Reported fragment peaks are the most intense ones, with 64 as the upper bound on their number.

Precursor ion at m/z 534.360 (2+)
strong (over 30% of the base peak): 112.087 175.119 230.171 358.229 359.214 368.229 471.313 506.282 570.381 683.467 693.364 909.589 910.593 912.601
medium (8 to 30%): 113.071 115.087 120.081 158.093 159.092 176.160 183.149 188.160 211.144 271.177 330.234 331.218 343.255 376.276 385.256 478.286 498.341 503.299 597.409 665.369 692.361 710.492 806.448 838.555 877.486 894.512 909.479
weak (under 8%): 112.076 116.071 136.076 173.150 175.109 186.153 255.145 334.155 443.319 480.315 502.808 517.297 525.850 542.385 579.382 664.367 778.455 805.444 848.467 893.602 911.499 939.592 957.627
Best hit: [TMT6plex]-QLVLPLR [firm]
Modified residues: a TMT 6/10/11-plex tag on the N-terminus; Chemical formula: C47[13C]4H91N12[15N]O11; Theoretical neutral mass: 1066.7066 Da; Matched intensity: 49%; Species: Synechococcus elongatus; Observed mass: 1066.705 Da; Order not shown by the fragments: P5-L6
Peak identities: 230.171 (cleaved tag); 175.119 (y1); 112.087 (imm R-NH3); 683.467 (b4); 570.381 (b3); 368.229 (y3-NH3); 471.313 (b2); 358.229 (b1); 710.492 (y6); 385.256 (y3); 597.409 (y5); 271.177 (y2-NH3); 330.234 (a1); 498.341 (y4); 158.093 (y1-NH3); 893.602 (b6); 542.385 (a3); 525.850 (precursor-NH3^2); 443.319 (a2)

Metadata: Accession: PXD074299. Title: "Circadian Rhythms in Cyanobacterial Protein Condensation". Organism(s): Synechococcus elongatus PCC 7942 = FACHB-805. The sample: strain: PCC 7942; time: dusk; extract: soluble supernatant fraction. Protein digestion was performed with trypsin. The fragmentation method was HCD, and the measurements were made on Orbitrap Fusion Lumos.